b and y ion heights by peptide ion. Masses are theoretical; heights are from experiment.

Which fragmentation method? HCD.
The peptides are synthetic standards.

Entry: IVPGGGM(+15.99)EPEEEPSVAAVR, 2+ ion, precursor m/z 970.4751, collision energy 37
peak 175.119 239 (y(1))
peak 213.160 44 (b(2))
peak 274.187 58 (y(2))
peak 345.224 99 (y(3))
peak 416.262 179 (y(4))
peak 515.330 47 (y(5))
peak 592.301 68 (y(11)(2+))
peak 602.362 38 (y(6))
peak 699.415 798 (y(7))
peak 828.457 235 (y(8))
peak 864.399 86 (y(17)(2+))
peak 957.500 189 (y(9))
peak 1086.543 85 (y(10))
peak 1183.595 999 (y(11))
peak 1312.638 135 (y(12))
peak 1573.716 8 (y(15))

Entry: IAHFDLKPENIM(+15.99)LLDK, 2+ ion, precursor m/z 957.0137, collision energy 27
peak 147.113 112 (y(1))
peak 185.128 25 (b(2))
peak 262.140 186 (y(2))
peak 322.187 699 (b(3))
peak 375.224 194 (y(3))
peak 469.256 293 (b(4))
peak 488.308 125 (y(4))
peak 584.283 677 (b(5))
peak 635.343 111 (y(5))
peak 639.846 46 (b(11)(2+))
peak 697.367 650 (b(6))
peak 713.363 182 (b(12)(2+))
peak 769.905 312 (b(13)(2+))
peak 796.424 80 (y(13)(2+))
peak 825.462 597 (b(7))
peak 826.447 357 (b(14)(2+))
peak 862.470 77 (y(7))
peak 864.953 665 (y(14)(2+))
peak 883.961 424 (b(15)(2+))
peak 900.472 160 (y(15)(2+))
peak 991.513 25 (y(8))
peak 1051.557 36 (b(9))
peak 1088.566 999 (y(9))
peak 1165.600 42 (b(10))
peak 1216.661 241 (y(10))
peak 1278.684 127 (b(11))
peak 1329.745 211 (y(11))
peak 1425.719 58 (b(12))
peak 1444.772 218 (y(12))
peak 1538.804 83 (b(13))
peak 1591.840 198 (y(13))
peak 1651.888 80 (b(14))
peak 1766.915 26 (b(15))

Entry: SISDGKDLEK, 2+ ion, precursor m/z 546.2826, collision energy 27
peak 147.113 183 (y(1))
peak 201.123 439 (b(2))
peak 276.155 24 (y(2))
peak 288.155 41 (b(3))
peak 389.239 84 (y(3))
peak 446.225 619 (y(8)(2+))
peak 502.767 92 (y(9)(2+))
peak 504.266 25 (y(4))
peak 588.299 25 (b(6))
peak 689.383 140 (y(6))
peak 703.326 75 (b(7))
peak 804.410 133 (y(7))
peak 816.410 33 (b(8))
peak 891.442 999 (y(8))
peak 945.452 95 (b(9))

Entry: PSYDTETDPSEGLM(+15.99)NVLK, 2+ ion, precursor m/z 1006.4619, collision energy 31
peak 147.113 139 (y(1))
peak 185.092 403 (b(2))
peak 260.197 192 (y(2))
peak 348.155 168 (b(3))
peak 359.265 69 (y(3))
peak 463.182 727 (b(4))
peak 473.308 125 (y(4))
peak 564.230 162 (b(5))
peak 620.344 111 (y(5))
peak 693.273 202 (b(6))
peak 733.428 33 (y(6))
peak 790.449 202 (y(7))
peak 794.320 110 (b(7))
peak 909.347 544 (b(8))
peak 914.419 27 (y(16)(2+))
peak 919.492 68 (y(8))
peak 1103.577 999 (y(10))
peak 1218.604 203 (y(11))
peak 1222.475 27 (b(11))
peak 1279.496 27 (b(12))
peak 1319.651 252 (y(12))
peak 1448.694 101 (y(13))
peak 1549.741 102 (y(14))
peak 1664.768 75 (y(15))

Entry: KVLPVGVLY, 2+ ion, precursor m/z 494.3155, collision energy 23
peak 182.081 481 (y(1))
peak 228.171 12 (b(2))
peak 295.165 451 (y(2))
peak 297.702 8 (b(6)(2+))
peak 341.255 205 (b(3))
peak 347.237 118 (b(7)(2+))
peak 394.234 4 (y(3))
peak 403.779 79 (b(8)(2+))
peak 438.307 7 (b(4))
peak 451.255 18 (y(4))
peak 537.376 56 (b(5))
peak 550.324 5 (y(5))
peak 594.397 133 (b(6))
peak 647.376 285 (y(6))
peak 693.466 999 (b(7))
peak 760.460 30 (y(7))
peak 806.550 639 (b(8))